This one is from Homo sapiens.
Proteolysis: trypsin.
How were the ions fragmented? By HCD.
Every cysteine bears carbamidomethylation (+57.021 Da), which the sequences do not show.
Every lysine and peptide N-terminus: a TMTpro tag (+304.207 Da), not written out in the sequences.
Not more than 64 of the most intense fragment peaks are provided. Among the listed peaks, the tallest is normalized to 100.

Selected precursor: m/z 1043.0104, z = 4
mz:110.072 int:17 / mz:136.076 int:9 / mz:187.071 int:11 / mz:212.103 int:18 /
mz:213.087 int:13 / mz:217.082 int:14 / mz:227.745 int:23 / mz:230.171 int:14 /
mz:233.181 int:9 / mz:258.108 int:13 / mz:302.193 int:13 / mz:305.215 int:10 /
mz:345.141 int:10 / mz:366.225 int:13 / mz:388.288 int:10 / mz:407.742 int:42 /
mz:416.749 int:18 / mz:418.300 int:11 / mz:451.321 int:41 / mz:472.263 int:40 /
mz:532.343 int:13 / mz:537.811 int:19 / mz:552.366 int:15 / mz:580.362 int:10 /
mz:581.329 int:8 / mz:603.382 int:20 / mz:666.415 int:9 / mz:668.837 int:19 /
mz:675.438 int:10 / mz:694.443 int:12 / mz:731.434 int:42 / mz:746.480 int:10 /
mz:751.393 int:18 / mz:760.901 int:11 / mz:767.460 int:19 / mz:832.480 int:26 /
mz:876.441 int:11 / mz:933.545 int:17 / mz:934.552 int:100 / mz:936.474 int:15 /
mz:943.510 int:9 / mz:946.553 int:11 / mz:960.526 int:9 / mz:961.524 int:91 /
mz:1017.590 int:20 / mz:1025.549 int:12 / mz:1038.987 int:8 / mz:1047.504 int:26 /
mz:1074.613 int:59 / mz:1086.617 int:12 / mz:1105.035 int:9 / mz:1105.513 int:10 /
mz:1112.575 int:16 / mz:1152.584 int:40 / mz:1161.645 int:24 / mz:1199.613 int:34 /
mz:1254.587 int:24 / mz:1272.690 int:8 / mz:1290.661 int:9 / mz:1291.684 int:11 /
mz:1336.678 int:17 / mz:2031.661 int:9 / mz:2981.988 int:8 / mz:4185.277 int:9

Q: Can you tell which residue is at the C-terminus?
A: K (lysine).

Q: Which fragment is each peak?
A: immonium H at 110.072, internal GE at 187.071, internal SE at 217.082, internal EQ at 258.108, intact tag at 305.215, internal SEQ at 345.141, b1 at 418.300, y1 at 451.321, b2 at 532.343, y2 at 552.366, b3 at 603.382, y3 at 666.415, y9^2+ at 668.837, b4 at 731.434, y4 at 767.460, b5 at 832.480, b6-H2O at 943.510, b6 at 961.524, y6 at 1025.549, y17-NH3^2+ at 1038.987, y17^2+ at 1047.504, b7 at 1074.613, y7 at 1112.575, b8 at 1161.645, y8 at 1199.613, y21^2+ at 1254.587, b9-H2O at 1272.690, y9 at 1336.678

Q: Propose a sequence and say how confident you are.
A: {"LNAQTEISEQTAAGELDGGNDVSDLHSSEETNTK": 0.99}

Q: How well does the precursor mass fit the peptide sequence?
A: That is an error of -1.2 ppm, since the calculated m/z is 1043.0117.

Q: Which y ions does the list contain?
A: y1, y2, y3, y4, y6, y7, y8, y9, y17 and y21.

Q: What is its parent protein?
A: Telomere-associated protein RIF1 (RIF1, Q5UIP0), residues 1984 to 2017.

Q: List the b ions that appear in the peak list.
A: b1, b2, b3, b4, b5, b6, b7 and b8.